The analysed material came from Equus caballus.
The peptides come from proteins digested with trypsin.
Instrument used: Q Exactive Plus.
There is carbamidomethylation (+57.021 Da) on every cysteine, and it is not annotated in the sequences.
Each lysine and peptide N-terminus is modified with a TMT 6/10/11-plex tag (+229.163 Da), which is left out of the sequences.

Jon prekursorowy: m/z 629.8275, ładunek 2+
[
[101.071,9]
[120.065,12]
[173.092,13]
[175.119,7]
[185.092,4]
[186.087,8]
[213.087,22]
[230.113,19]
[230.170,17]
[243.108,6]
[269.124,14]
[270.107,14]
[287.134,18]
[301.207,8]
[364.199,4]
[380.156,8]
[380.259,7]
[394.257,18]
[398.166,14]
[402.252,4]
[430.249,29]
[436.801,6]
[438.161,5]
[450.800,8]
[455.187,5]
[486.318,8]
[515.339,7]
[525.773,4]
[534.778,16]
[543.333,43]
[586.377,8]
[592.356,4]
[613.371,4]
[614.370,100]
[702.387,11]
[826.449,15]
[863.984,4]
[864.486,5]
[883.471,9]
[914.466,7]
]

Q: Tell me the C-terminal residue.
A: That is threonine (T).

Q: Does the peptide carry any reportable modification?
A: Nope.

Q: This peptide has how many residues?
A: Number of residues: 11.

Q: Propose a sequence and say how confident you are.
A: AELAPDGQGAT 99%

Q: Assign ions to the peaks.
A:
imm. Q	101.071
y1	120.065
y2-H2O	173.092
internal PD-CO	185.092
internal GQ	186.087
internal PD	213.087
y3-H2O	230.113
cleaved tag	230.170
internal GQG	243.108
internal PDG	270.107
b1	301.207
internal PDGQ	398.166
a2	402.252
b2	430.249
internal PDGQG	455.187
a3	515.339
b3	543.333
a4	586.377
b4	614.370
b6	826.449
b7	883.471

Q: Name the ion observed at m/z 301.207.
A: It is b1 at m/z 301.207: the first residue (A), charge 1+.

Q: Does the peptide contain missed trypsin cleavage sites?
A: Count: 0.